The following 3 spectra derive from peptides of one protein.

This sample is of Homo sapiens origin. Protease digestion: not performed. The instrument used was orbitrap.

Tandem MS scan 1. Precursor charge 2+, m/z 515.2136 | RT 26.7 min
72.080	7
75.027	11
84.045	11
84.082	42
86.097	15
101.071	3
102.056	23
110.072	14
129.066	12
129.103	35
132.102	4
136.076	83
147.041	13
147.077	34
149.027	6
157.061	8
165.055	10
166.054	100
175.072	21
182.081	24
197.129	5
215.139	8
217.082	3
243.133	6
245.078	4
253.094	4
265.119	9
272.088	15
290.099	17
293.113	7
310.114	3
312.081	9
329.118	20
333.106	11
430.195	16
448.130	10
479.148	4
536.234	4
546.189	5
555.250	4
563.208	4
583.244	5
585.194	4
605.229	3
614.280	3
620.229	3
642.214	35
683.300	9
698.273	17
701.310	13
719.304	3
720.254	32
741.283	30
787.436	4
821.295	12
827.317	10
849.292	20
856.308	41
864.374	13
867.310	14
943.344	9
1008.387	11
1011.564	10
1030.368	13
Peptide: KADDPSSYM(+15.99), secure
Fragment matches: y1+ at 166.054, y2+ at 329.118, b4+ at 430.195, b6+ at 614.280, b7+ at 701.310, b8+ at 864.374, y1-CH4SO+ at 102.056, y2-CH4SO+ at 265.119, y5-CH4SO+ at 536.234, b7-H2O+ at 683.300, imm K-NH3 at 84.082, imm Y at 136.076

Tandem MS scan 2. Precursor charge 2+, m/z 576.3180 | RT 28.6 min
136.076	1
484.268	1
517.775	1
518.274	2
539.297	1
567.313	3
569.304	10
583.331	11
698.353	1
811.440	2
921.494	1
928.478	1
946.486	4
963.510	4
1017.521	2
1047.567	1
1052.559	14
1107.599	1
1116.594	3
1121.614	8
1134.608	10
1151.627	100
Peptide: SPRLDHTRAV, secure
Fragment matches: y5+ at 583.331, y6+ at 698.353, y7+ at 811.440, y8++ at 484.268, b5+ at 569.304, b8+ at 963.510, b9++ at 517.775, y9-NH3+ at 1047.567, b8-NH3+ at 946.486, b9-NH3+ at 1017.521, p-H2O++ at 567.313, p+ at 1151.627

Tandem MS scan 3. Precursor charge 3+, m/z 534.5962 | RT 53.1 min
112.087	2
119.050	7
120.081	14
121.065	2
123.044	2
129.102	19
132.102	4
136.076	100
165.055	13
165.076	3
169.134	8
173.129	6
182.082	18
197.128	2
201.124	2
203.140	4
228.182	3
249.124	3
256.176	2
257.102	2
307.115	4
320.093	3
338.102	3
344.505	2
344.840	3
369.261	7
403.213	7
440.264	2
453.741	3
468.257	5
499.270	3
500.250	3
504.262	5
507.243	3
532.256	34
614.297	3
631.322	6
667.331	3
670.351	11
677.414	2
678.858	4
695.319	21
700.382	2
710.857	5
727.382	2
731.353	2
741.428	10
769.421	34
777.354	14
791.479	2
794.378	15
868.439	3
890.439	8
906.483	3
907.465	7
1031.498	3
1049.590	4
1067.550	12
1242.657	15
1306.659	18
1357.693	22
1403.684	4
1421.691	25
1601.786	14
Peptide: RVM(+15.99)EYINRLDNY, secure
Fragment matches: y1+ at 182.082, y6+ at 794.378, y7+ at 907.465, b2+ at 256.176, b3+ at 403.213, b4+ at 532.256, b5+ at 695.319, b10+ at 1306.659, b11++ at 710.857, y6-NH3+ at 777.354, y7-NH3+ at 890.439, b2-NH3++ at 120.081, b4-CH4SO+ at 468.257, b5-CH4SO+ at 631.322, b10-CH4SO+ at 1242.657, b11-NH3+ at 1403.684, a2+ at 228.182, a4+ at 504.262, p+ at 1601.786, imm R-NH3 at 112.087, imm Y at 136.076

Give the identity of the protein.
Clathrin heavy chain 1 (CLTC, Q00610).